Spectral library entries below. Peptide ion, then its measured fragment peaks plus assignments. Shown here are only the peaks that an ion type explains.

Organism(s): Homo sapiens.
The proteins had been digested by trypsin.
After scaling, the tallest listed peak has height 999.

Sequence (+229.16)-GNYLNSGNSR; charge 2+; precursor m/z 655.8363
112.087	206	Imm-R-NH3
136.075	68	Imm-Y
158.092	304	y1-NH3
175.119	648	y1
202.083	63	int NS
230.170	999	whole tag
245.125	200	y2-NH3
259.197	89	a1
262.152	188	y2
287.190	302	b1
359.165	80	y3-NH3
373.237	138	a2
401.232	366	b2
416.190	61	y4-NH3
433.215	95	y4
520.248	176	y5
536.304	553	a3
564.298	853	b3
617.262	244	y6-NH3
634.292	222	y6
649.390	165	a4
677.379	481	b4
747.375	214	y7
763.427	86	a5
791.424	473	b5
878.457	63	b6
910.437	78	y8
935.480	214	b7
1024.477	85	y9
1049.517	86	b8
1136.546	92	b9
How sure: 0.99